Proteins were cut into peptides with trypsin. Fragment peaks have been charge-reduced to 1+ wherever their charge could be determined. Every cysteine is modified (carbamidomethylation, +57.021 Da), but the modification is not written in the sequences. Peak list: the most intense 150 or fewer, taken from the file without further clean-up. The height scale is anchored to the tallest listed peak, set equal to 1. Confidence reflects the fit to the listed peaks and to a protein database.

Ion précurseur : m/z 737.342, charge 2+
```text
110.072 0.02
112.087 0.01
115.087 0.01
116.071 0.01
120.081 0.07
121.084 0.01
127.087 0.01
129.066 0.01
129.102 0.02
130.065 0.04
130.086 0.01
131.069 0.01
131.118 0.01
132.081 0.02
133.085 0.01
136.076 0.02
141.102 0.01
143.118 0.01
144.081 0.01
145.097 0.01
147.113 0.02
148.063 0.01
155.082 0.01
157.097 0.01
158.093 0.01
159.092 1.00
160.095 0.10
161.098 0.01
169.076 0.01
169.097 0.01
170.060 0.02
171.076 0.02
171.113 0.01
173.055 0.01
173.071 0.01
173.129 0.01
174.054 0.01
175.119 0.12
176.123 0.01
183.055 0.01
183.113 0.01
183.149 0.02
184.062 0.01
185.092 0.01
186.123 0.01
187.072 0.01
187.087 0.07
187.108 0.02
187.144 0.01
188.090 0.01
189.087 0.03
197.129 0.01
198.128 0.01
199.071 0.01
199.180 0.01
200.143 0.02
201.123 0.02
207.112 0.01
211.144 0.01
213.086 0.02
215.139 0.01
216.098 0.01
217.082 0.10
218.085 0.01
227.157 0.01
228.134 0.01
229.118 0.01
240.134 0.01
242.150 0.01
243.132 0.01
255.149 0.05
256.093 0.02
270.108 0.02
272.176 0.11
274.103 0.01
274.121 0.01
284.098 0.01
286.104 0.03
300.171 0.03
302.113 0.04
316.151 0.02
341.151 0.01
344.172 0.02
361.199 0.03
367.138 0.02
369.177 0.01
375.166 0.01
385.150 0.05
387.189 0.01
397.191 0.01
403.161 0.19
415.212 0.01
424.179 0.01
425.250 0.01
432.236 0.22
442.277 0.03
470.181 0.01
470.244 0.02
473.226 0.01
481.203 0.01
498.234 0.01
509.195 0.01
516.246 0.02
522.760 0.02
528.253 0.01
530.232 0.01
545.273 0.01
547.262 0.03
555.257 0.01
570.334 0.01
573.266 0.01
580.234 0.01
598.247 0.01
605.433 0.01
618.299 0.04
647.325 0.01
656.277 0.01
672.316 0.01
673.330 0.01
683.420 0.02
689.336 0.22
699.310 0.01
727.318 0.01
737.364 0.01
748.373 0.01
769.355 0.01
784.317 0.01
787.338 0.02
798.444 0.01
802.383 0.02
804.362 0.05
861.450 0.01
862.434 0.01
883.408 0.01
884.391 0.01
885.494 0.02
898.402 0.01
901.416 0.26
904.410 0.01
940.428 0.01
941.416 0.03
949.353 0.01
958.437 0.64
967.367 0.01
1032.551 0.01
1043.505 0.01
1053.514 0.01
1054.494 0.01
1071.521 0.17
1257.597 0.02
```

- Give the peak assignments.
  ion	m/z
y1 +R	175.119
y2 +W	361.199
y3 +A	432.236
y4 +D	547.262
y5 +A	618.299
y6 +A	689.336
y7 +D	804.362
y8 +P	901.416
y9 +G	958.437
y10 +L	1071.521
y11 +W	1257.597
b2 +TD	217.082
b3 +W	403.161
b4 +L	516.246
b5 +G	573.266
y1-NH3	158.093
y2-NH3	344.172
y3-NH3	415.212
y4-NH3	530.232
y6-NH3	672.316
y7-NH3	787.338
y8-H2O	883.408
y8-NH3	884.391
y9-H2O	940.428
y9-NH3	941.416
y10-H2O	1053.514
y10-NH3	1054.494
b2-H2O	199.071
b3-H2O	385.150
b4-H2O	498.234
b5-H2O	555.257
a2	189.087
a3	375.166
a5	545.273
int GP-CO	127.087
int LG-CO	143.118
int GP	155.082
int LG	171.113
int PD-CO	185.092
int DA	187.072
int PD	213.086
int GPD	270.108
int WL-CO	272.176
int DW-CO	274.121
int WL	300.171
int DW	302.113
imm(R-NH3)	112.087
imm(W)	159.092
imm(W) isotope	160.095
imm(W) 2nd isotope	161.098
y1 isotope	176.123
b2 isotope	218.085

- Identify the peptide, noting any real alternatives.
  TDWLGPDAADAWR
Confidence: 99%

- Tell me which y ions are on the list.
  y1, y2, y3, y4, y5, y6, y7, y8, y9, y10 and y11.

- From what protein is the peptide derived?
  Kelch-like protein diablo (LOC118277738, A0A9R0ER17, Spodoptera frugiperda), residues 595 to 607 (other genes whose proteins hold it: 1).

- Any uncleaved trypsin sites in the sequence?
  It has none.

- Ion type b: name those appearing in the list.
  b2, b3, b4 and b5.